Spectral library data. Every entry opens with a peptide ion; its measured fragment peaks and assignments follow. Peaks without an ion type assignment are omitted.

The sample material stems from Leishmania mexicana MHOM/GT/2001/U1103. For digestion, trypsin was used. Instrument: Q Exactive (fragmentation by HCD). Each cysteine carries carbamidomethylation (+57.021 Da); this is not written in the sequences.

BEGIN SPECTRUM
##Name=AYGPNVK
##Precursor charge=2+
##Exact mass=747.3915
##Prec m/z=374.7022
mz	Relative intensity (%)	annotation
207.113	100	a2
514.298	96	y5
269.124	39	int. GPN
457.276	22	y4
212.103	21	int. PN
368.193	18	int. GPNV
246.181	17	y2
677.357	14	y6
360.223	8	y3
311.171	8	int. PNV
235.107	6	b2
343.198	6	y3-17
186.124	5	int. NV-28
497.276	4	y5-17
440.250	3	y4-17
432.184	2	int. YGPN
228.170	2	y2-18
221.092	1	int. YG
184.108	1	int. PN-28
214.118	1	int. NV
END SPECTRUM
ID confidence: 99%

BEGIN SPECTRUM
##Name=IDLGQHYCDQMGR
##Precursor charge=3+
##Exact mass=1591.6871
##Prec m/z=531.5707
mz	Relative intensity (%)	annotation
929.360	100	y7
766.296	68	y6
201.123	57	a2
1066.419	45	y8
491.239	44	y4
229.118	32	b2
606.268	19	y5
273.136	14	int. HY-28
301.131	13	int. HY
363.181	13	y3
474.211	12	y4-17
533.713	12	y8^2
323.148	11	int. GQH
232.140	9	y2
244.092	8	int. DQ
436.231	7	int. LGQH
749.275	7	y6-17
404.124	7	int. CDQ
912.335	4	y7-17
286.139	4	int. DLG
215.113	4	y2-17
1252.499	4	y10 13C
740.312	3	y12^2
626.256	3	y10^2
1251.497	3	y10
473.233	3	y4-18
END SPECTRUM
ID confidence: 99%